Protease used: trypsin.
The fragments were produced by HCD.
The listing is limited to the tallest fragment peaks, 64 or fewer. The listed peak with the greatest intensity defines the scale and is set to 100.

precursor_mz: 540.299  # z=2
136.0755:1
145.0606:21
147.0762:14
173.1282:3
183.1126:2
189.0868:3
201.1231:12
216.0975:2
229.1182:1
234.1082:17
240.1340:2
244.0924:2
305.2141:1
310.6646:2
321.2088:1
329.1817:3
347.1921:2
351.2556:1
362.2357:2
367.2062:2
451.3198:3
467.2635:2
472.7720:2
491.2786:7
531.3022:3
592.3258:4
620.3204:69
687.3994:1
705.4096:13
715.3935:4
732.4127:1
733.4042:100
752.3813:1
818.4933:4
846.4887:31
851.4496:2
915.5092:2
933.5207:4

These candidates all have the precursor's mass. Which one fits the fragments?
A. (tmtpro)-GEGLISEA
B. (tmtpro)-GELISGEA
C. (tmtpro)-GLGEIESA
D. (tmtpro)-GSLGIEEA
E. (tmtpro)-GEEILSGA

Select E ((tmtpro)-GEEILSGA). Matched ions (b and y): 2 for A, 2 for B, 1 for C, 1 for D and 9 for E.

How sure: 99%
Interpreted peaks:
145.06 → internal SG
147.08 → y2
173.13 → internal LS-28
183.11 → internal LS-18
201.12 → internal LS
216.10 → y3-18
234.11 → y3
305.21 → tag ion
329.18 → y4-18
347.19 → y4
362.24 → b1
491.28 → b2
592.33 → a3
620.32 → b3
705.41 → a4
715.39 → b4-18
733.40 → b4
818.49 → a5
846.49 → b5
915.51 → b6-18
933.52 → b6